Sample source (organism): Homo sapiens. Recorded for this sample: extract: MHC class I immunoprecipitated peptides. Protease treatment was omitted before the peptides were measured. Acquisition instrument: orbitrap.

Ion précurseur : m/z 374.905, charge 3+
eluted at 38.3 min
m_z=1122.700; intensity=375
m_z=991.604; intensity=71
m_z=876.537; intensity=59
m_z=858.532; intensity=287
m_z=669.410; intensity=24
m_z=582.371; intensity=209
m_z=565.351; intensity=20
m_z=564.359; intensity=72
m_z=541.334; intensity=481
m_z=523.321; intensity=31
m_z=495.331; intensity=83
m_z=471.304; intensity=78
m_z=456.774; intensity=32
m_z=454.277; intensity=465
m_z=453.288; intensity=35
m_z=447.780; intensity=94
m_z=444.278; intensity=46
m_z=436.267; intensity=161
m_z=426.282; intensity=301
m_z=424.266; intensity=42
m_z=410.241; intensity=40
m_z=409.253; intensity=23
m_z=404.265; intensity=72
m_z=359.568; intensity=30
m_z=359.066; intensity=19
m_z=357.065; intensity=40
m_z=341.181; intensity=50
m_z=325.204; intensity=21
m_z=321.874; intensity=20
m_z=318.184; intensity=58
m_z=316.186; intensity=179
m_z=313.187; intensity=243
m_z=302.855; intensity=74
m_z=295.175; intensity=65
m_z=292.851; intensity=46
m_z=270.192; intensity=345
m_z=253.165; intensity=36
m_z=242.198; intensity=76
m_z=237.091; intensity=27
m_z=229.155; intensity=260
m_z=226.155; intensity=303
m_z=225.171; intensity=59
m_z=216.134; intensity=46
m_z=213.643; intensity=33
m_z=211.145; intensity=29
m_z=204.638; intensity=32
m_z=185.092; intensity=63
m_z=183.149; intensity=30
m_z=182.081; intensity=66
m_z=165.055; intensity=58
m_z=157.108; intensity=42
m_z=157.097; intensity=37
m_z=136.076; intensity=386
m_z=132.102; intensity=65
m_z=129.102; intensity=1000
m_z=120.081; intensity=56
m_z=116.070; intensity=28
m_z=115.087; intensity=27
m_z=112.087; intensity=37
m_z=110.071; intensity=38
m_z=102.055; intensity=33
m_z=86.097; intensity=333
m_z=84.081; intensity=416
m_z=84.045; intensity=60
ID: RLPSKPKSPL
Probability correct: 99%
Mods: none
Molecular formula: C51H91N15O13
Theoretical neutral mass: 1121.6921 Da
Matched intensity: 57%
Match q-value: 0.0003
Source protein: Nuclear receptor subfamily 4 group A member 3 (NR4A3, Q92570)
Position in protein: 373-382
Fragment assignments:
m_z=1122.700; intensity=375; ann=parent
m_z=991.604; intensity=71; ann=b9
m_z=876.537; intensity=59; ann=b8-H2O
m_z=858.532; intensity=287; ann=?
m_z=669.410; intensity=24; ann=?
m_z=582.371; intensity=209; ann=b5
m_z=565.351; intensity=20; ann=b5-NH3
m_z=564.359; intensity=72; ann=b5-H2O
m_z=541.334; intensity=481; ann=y5
m_z=523.321; intensity=31; ann=y5-H2O
m_z=495.331; intensity=83; ann=?
m_z=471.304; intensity=78; ann=?
m_z=456.774; intensity=32; ann=?
m_z=454.277; intensity=465; ann=b4
m_z=453.288; intensity=35; ann=?
m_z=447.780; intensity=94; ann=b8++
m_z=444.278; intensity=46; ann=y4
m_z=436.267; intensity=161; ann=b4-H2O
m_z=426.282; intensity=301; ann=a4
m_z=424.266; intensity=42; ann=?
m_z=410.241; intensity=40; ann=int(PSKP)
m_z=409.253; intensity=23; ann=?
m_z=404.265; intensity=72; ann=b7++
m_z=359.568; intensity=30; ann=?
m_z=359.066; intensity=19; ann=?
m_z=357.065; intensity=40; ann=?
m_z=341.181; intensity=50; ann=?
m_z=325.204; intensity=21; ann=?
m_z=321.874; intensity=20; ann=?
m_z=318.184; intensity=58; ann=?
m_z=316.186; intensity=179; ann=y3
m_z=313.187; intensity=243; ann=int(PSK)
m_z=302.855; intensity=74; ann=?
m_z=295.175; intensity=65; ann=int(PSK-H2O)
m_z=292.851; intensity=46; ann=?
m_z=270.192; intensity=345; ann=b2
m_z=253.165; intensity=36; ann=b2-NH3
m_z=242.198; intensity=76; ann=a2
m_z=237.091; intensity=27; ann=?
m_z=229.155; intensity=260; ann=y2
m_z=226.155; intensity=303; ann=?
m_z=225.171; intensity=59; ann=?
m_z=216.134; intensity=46; ann=?
m_z=213.643; intensity=33; ann=?
m_z=211.145; intensity=29; ann=y2-H2O
m_z=204.638; intensity=32; ann=?
m_z=185.092; intensity=63; ann=?
m_z=183.149; intensity=30; ann=?
m_z=182.081; intensity=66; ann=?
m_z=165.055; intensity=58; ann=?
m_z=157.108; intensity=42; ann=?
m_z=157.097; intensity=37; ann=?
m_z=136.076; intensity=386; ann=?
m_z=132.102; intensity=65; ann=y1
m_z=129.102; intensity=1000; ann=?
m_z=120.081; intensity=56; ann=?
m_z=116.070; intensity=28; ann=?
m_z=115.087; intensity=27; ann=?
m_z=112.087; intensity=37; ann=imm(R-NH3)
m_z=110.071; intensity=38; ann=?
m_z=102.055; intensity=33; ann=?
m_z=86.097; intensity=333; ann=imm(L/I)
m_z=84.081; intensity=416; ann=imm(K-NH3)
m_z=84.045; intensity=60; ann=?